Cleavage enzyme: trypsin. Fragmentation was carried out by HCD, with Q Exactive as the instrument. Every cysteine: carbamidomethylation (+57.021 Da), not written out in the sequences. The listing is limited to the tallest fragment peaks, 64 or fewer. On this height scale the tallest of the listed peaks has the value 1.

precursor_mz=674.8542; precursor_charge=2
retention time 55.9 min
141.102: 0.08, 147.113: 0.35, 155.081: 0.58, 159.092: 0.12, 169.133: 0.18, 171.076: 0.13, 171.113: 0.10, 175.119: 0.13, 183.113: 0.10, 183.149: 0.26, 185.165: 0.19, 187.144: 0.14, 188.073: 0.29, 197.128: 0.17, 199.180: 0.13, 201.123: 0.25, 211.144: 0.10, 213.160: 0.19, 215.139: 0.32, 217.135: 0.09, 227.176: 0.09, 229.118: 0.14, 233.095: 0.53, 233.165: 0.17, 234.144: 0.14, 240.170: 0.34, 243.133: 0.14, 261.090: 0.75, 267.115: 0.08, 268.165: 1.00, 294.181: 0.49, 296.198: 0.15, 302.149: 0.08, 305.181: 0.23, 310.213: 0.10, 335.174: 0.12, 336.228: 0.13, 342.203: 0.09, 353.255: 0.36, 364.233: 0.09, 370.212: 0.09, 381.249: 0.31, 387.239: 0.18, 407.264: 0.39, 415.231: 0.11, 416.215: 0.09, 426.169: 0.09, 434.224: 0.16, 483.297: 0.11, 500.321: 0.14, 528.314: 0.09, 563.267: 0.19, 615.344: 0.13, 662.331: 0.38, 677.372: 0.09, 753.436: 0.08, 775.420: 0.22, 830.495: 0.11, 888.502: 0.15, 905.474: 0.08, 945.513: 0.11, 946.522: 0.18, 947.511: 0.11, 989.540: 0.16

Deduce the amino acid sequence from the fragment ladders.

The precursor at m/z 674.8542 with charge 2+ has a neutral mass of 1347.694 Da.

Take water plus a proton (19.018) as the start and read the y series from the C-terminus:
y1 147.113: +128.095 = K
y2 234.144: +87.031 = S
y3 305.181: +71.037 = A
y4 434.224: +129.043 = E
y5 563.267: +129.043 = E
y6 662.331: +99.064 = V
y7 775.420: +113.089 = L/I
y8 888.502: +113.082 = L/I
Whole peptide (MH+) minus the last y ion: 460.20 = a gap (residues unknown)

Reading, N- to C-terminus: [460.20]LLVEEASK (unresolved stretches are given as masses). L = Leu or Ile.

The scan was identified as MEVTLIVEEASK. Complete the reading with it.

Gap 460.20 -> MEVT (460.199)
Peptide mass: 1347.696 Da (calculated).

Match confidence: 99%
Interpreted peaks: 147.113 -> y1, 233.095 -> a2, 234.144 -> y2, 261.090 -> b2, 305.181 -> y3, 342.203 -> internal IVE, 416.215 -> y4-18, 434.224 -> y4, 563.267 -> y5, 662.331 -> y6, 775.420 -> y7, 888.502 -> y8